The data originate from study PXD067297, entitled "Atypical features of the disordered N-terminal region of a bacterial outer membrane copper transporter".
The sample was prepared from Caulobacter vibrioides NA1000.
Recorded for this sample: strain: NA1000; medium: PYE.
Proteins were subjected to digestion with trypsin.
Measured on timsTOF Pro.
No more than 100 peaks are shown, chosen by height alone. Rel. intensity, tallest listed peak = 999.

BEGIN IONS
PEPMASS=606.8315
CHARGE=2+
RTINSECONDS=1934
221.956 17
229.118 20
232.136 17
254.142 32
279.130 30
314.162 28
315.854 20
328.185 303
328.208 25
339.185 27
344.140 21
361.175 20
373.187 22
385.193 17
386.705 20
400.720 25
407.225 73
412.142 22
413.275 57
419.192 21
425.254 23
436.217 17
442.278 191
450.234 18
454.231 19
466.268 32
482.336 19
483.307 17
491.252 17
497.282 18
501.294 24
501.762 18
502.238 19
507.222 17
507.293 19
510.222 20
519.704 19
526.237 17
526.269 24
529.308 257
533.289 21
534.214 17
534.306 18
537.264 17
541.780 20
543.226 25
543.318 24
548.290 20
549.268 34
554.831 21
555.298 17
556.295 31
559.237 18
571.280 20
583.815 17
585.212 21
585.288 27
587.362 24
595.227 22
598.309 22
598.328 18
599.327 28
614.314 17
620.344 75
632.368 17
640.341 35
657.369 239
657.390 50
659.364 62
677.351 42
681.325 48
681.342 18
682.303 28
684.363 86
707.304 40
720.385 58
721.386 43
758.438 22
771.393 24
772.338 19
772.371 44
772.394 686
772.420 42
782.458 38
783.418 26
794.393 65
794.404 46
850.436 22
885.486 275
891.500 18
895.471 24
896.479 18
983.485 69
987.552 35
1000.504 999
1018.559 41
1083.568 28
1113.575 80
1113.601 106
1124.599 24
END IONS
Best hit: VIDIDQSPIGR 99%
Monoisotopic mass: 1211.6510 Da
Mass error: -2.1 ppm
Intensity explained: 60%
Cleavages seen: 7 of 10
Source protein: UvrABC system protein A (uvrA, A0A0H3CB72)
Location: 694-704
Precursor neutral mass: 1211.648 Da
Stretches of unproven order: P8-R11
Marked peaks: ID internal (229.118), b3 (328.185), y7(2+) (386.705), y4-NH3 (425.254), y4 (442.278), y5 (529.308), y10-H2O(2+) (548.290), b5 (556.295), parent-NH3(2+) (598.328), y6-NH3 (640.341), y6 (657.369), b6 (684.363), b7 (771.393), y7 (772.394), b8-H2O (850.436), y8 (885.486), y9-NH3 (983.485), y9 (1000.504), y10 (1113.601)